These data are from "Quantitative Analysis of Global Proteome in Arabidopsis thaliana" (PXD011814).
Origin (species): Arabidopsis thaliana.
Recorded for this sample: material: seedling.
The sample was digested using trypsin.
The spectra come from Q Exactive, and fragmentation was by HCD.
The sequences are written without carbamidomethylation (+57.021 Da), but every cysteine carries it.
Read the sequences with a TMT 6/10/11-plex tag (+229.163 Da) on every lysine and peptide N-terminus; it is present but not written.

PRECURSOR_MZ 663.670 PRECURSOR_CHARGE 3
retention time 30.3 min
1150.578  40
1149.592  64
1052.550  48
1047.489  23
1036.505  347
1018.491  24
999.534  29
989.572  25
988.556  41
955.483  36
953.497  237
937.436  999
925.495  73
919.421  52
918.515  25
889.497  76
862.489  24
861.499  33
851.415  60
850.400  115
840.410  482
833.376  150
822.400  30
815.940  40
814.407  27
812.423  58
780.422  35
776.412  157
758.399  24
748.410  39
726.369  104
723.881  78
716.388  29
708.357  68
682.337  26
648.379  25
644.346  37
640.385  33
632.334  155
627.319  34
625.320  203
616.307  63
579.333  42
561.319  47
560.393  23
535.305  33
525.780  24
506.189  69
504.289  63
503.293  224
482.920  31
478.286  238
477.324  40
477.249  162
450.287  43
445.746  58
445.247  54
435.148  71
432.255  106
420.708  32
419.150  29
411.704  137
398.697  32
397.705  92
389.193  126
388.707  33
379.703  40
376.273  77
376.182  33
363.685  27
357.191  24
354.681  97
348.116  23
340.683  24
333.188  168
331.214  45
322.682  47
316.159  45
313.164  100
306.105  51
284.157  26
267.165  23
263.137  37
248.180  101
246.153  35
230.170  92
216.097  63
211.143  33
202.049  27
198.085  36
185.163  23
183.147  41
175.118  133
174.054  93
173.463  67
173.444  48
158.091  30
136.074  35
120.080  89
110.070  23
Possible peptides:
1. TFM[Oxidation]TNLVSW[Dioxidation]EAVSAR - 0.90
Mods: oxidation on M3 and dioxidation on W9
Formula: C84[13C]4H138N21[15N]O28S
Calculated monoisotopic mass: 1987.9876 Da
Intensity explained: 63%
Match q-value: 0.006
Protein match: Superoxide dismutase [Fe] 1, chloroplastic (FSD1, P21276)
Protein's organism: Arabidopsis thaliana
Residues the ladder does not order: none
Fragment annotation:
mz,ion
937.44,y8+
840.41,b5+
1036.51,y9+
478.29,b2+
953.50,b6+
503.29,y5+
625.32,b3+
333.19,y3+
776.41,b5-CH4SO+
632.33,y6+
833.38,y7-NH3+
175.12,y1+
850.40,y7+
432.26,y4+
726.37,b4+
230.17,cleaved tag
120.08,immonium F
889.50,b6-CH4SO+
925.50,a6+
435.15,internal SW[Dioxidation]E
506.19,internal SW[Dioxidation]EA
708.36,b4-H2O+
1149.59,y10+
216.10,internal TN
919.42,y8-H2O+
306.11,internal SW[Dioxidation]
1052.55,b7+
561.32,b3-CH4SO+
331.21,b1+
316.16,y3-NH3+
450.29,a2+
198.09,internal TN-H2O
246.15,y2+
822.40,b5-H2O+
158.09,y1-NH3+
1018.49,y9-H2O+
348.12,internal W[Dioxidation]E